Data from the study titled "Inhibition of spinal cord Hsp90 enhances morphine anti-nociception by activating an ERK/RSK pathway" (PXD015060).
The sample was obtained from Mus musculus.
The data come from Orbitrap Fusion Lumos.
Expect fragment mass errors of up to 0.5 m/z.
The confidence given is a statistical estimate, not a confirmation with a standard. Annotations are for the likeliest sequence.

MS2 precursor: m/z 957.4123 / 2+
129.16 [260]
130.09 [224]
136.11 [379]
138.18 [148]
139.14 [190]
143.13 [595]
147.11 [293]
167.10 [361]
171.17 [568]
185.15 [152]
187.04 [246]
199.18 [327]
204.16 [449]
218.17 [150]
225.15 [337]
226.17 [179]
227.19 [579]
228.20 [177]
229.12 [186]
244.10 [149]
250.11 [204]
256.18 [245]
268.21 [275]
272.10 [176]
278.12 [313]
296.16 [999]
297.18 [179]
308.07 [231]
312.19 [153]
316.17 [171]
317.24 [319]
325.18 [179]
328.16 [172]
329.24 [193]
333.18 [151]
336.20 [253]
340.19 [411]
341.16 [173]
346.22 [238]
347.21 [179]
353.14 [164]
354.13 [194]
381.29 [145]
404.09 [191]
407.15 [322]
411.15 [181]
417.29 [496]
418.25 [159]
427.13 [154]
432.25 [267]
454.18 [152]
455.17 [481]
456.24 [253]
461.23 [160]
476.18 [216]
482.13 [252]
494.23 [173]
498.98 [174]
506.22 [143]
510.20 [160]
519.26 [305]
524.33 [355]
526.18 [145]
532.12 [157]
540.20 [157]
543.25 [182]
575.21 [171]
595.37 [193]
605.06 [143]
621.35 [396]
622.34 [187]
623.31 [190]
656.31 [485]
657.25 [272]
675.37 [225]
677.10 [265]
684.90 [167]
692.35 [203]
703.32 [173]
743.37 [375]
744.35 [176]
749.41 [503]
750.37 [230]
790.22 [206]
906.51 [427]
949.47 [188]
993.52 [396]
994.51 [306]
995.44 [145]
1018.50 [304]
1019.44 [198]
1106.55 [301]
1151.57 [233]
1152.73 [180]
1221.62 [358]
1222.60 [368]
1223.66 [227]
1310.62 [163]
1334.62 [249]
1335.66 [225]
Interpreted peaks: {"147.11": "y1", "204.16": "y2", "317.24": "y3", "432.25": "y4", "519.26": "y5", "656.31": "y6", "743.37": "y7", "906.51": "y8", "993.52": "y9", "1106.55": "y10", "1221.62": "y11", "1334.62": "y12", "187.04": "b2", "354.13": "b3", "129.16": "y1-H2O", "256.18": "b3-H3PO4", "353.14": "b4-H3PO4", "482.13": "b5-H3PO4", "595.37": "b6-H3PO4", "790.22": "b7-H2O", "136.11": "immonium Y", "657.25": "y6 M+1", "744.35": "y7 M+1", "994.51": "y9 M+1", "1335.66": "y12 M+1"}
Suggested sequence: GES(ph)PELDLSYSHSDLGK (firm)
Modifications: phosphorylation on S3 | Calculated monoisotopic mass: 1912.8092 Da | Precursor error: +0.5 ppm | Explained intensity: 29% | Protein: Myelin-associated glycoprotein (Mag, P20917) | Position in protein: 589-605 | Order not shown by the fragments: G1-E2, P4-E5